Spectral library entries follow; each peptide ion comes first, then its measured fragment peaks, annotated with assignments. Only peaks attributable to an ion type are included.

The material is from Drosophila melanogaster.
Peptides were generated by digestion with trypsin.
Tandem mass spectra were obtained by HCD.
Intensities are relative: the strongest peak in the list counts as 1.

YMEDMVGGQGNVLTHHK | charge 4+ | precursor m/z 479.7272
101.072 / 0.40 [imm. Q]
102.056 / 0.18 [imm. E]
104.054 / 0.40 [imm. M]
110.072 / 0.53 [imm. H]
129.103 / 0.86 [y1-H2O]
130.087 / 0.37 [y1-NH3]
136.076 / 1.00 [imm. Y]
147.114 / 0.60 [y1]
266.162 / 0.13 [y2-H2O]
267.117 / 0.38 [a2]
284.174 / 0.27 [y2]
295.112 / 0.25 [b2]
376.118 / 0.20 [int. MED]
421.232 / 0.15 [y3]
508.771 / 0.13 [y9-NH3^2]
522.280 / 0.24 [y4]
539.182 / 0.42 [b4]
574.304 / 0.39 [y11^2]
635.369 / 0.34 [y5]
670.224 / 0.18 [b5]
734.435 / 0.16 [y6]
905.495 / 0.24 [y8]
Posterior probability: 99%

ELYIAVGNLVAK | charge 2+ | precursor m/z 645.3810
102.056 / 0.13 [a1]
129.103 / 0.50 [y1-H2O]
130.087 / 0.14 [y1-NH3]
136.076 / 1.00 [imm. Y]
143.119 / 0.12 [int. AV-CO]
147.114 / 0.15 [y1]
171.114 / 0.07 [int. AV]
201.124 / 0.08 [y2-NH3]
215.140 / 0.48 [a2]
218.151 / 0.18 [y2]
225.125 / 0.13 [b2-H2O]
228.136 / 0.07 [int. NL]
243.135 / 0.50 [b2]
249.161 / 0.29 [int. LY-CO]
271.141 / 0.06 [int. VGN]
277.156 / 0.14 [int. LY]
285.156 / 0.11 [int. GNL]
317.220 / 0.11 [y3]
384.226 / 0.09 [int. VGNL]
388.189 / 0.21 [b3-H2O]
406.200 / 0.15 [b3]
501.274 / 0.08 [b4-H2O]
544.347 / 0.06 [y5]
601.369 / 0.33 [y6]
700.438 / 0.28 [y7]
771.476 / 0.75 [y8]
884.560 / 0.27 [y9]
1047.619 / 0.09 [y10]
Posterior probability: 99%